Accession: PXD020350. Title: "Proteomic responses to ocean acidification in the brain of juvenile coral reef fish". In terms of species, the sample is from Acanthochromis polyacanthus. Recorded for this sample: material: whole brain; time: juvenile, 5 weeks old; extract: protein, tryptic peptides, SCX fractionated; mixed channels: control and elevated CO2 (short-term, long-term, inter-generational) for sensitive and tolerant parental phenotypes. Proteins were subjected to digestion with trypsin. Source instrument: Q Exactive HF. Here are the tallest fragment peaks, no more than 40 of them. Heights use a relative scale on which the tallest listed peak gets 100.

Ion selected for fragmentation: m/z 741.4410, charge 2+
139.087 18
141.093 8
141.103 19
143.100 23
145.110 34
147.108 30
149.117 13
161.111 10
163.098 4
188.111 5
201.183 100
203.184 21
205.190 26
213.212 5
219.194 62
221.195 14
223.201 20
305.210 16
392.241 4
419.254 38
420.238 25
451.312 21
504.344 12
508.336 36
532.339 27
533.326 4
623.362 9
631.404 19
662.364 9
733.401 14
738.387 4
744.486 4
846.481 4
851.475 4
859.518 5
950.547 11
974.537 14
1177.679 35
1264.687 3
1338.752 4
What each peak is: 451.312: y1 +K(itraq8), 508.336: y2 +G, 623.362: y3 +D, 738.387: y4 +D, 851.475: y5 +L, 950.547: y6 +V, 419.254: b1 +(itraq8)-N, 532.339: b2 +I, 631.404: b3 +V, 744.486: b4 +L, 859.518: b5 +D, 974.537: b6 +D, 504.344: a2, 305.210: cleaved tag
Best match: (itraq8)-NIVLDDGK(itraq8) 99%
Error: -2.4 ppm
Share of listed intensity explained: 30%
Bond coverage: 7 of 7
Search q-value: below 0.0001
Measured neutral mass: 1480.867 Da